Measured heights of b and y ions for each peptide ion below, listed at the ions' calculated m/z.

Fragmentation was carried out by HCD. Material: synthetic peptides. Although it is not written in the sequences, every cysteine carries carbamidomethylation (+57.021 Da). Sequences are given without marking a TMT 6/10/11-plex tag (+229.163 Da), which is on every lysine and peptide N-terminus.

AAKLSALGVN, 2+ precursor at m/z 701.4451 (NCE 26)
133.061[2] y_1
232.129[1] y_2
301.207[2] b_1
372.244[1] b_2
402.235[2] y_4
465.313[4] b_5^2+
500.831[10] b_6^2+
557.373[28] b_7^2+
585.884[36] b_8^2+
635.418[100] b_9^2+
729.502[1] b_3
842.586[2] b_4
929.618[2] b_5
1000.656[3] b_6
1030.646[1] y_8
1101.683[2] y_9
1113.740[2] b_7
1170.761[2] b_8

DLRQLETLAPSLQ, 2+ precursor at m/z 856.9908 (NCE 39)
147.076[6] y_1
260.160[8] y_2
345.197[32] b_1
444.245[14] y_4
458.281[3] b_2
492.787[30] b_6^2+
515.282[3] y_5
543.311[67] b_7^2+
599.853[66] b_8^2+
614.382[8] b_3
635.372[100] b_9^2+
683.898[17] b_10^2+
727.414[31] b_11^2+
783.956[6] b_12^2+
855.525[4] b_5
984.568[12] b_6
1085.615[13] b_7
1198.699[20] b_8
1269.736[30] b_9
1368.785[6] y_12
1453.821[4] b_11

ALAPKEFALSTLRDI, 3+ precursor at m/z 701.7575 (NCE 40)
132.102[5] y_1
247.129[6] y_2
301.207[100] b_1
403.230[11] y_3
414.291[100] b_2
470.323[26] b_5^2+
485.328[100] b_3
516.314[11] y_4
534.845[72] b_6^2+
608.379[49] b_7^2+
617.362[8] y_5
643.897[82] b_8^2+
700.439[42] b_9^2+
704.394[25] y_6
743.955[28] b_10^2+
794.479[28] b_11^2+
809.972[66] y_12^2+
817.478[12] y_7
845.490[37] y_13^2+
851.021[11] b_12^2+
888.515[20] y_8
902.033[12] y_14^2+
1035.583[22] y_9
1164.626[12] y_10

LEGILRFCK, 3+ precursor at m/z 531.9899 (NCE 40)
268.657[5] y_2^2+
342.191[3] y_3^2+
343.254[32] b_1
376.276[50] y_1
420.242[5] y_4^2+
456.297[24] b_6^2+
472.297[37] b_2
476.784[7] y_5^2+
529.318[100] b_3
529.832[2] b_7^2+
533.326[3] y_6^2+
536.306[73] y_2
561.836[56] y_7^2+
609.847[5] b_8^2+
626.358[30] y_8^2+
642.402[98] b_4
683.375[95] y_3
755.486[27] b_5
839.476[1] y_4
952.560[3] y_5
1122.666[2] y_7
1218.687[1] b_8
1251.708[3] y_8

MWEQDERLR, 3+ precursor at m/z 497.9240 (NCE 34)
175.119[11] y_1
222.656[9] y_3^2+
287.177[100] y_4^2+
344.690[2] y_5^2+
361.211[11] b_1
408.720[11] y_6^2+
473.241[1] y_7^2+
547.290[10] b_2
566.281[4] y_8^2+
573.347[1] y_4
602.785[5] b_7^2+
659.327[3] b_8^2+
676.333[9] b_3
804.391[1] b_4
919.418[13] b_5

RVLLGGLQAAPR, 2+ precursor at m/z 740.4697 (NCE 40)
175.119[44] y_1
272.172[32] y_2
343.209[8] y_3
386.271[34] b_1
413.279[11] b_6^2+
414.246[11] y_4
469.821[11] b_7^2+
485.340[6] b_2
533.850[100] b_8^2+
542.305[5] y_5
569.369[38] b_9^2+
598.424[3] b_3
604.887[12] b_10^2+
655.389[3] y_6
712.410[6] y_7
769.432[23] y_8
825.551[13] b_6
882.516[19] y_9
938.635[19] b_7
995.600[32] y_10
1066.693[16] b_8
1094.668[54] y_11
1137.731[10] b_9
1208.768[17] b_10

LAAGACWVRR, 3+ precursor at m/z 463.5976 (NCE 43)
166.114[1] y_2^2+
175.119[100] y_1
215.648[1] y_3^2+
308.688[6] y_4^2+
331.220[4] y_2
343.254[39] b_1
388.703[4] y_5^2+
414.291[71] b_2
424.221[2] y_6^2+
430.288[6] y_3
452.732[5] y_7^2+
485.328[44] b_3
488.251[10] y_8^2+
523.769[20] y_9^2+
542.350[98] b_4
607.837[4] b_9^2+
613.387[28] b_5
773.418[10] b_6
776.398[2] y_5
904.457[2] y_7
959.497[5] b_7
975.494[2] y_8
1046.531[2] y_9
1058.565[1] b_8

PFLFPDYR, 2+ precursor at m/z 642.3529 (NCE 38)
175.119[10] y_1
338.182[100] y_2
474.291[12] b_2
550.262[2] y_4
587.375[16] b_3
697.330[1] y_5
734.444[10] b_4
946.524[12] b_6

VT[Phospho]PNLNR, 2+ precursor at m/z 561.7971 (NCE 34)
175.119[38] y_1
289.162[6] y_2
329.239[20] b_1
402.246[5] y_3
510.253[18] b_2
613.342[100] y_5
721.348[4] b_4
834.432[2] b_5
948.475[2] b_6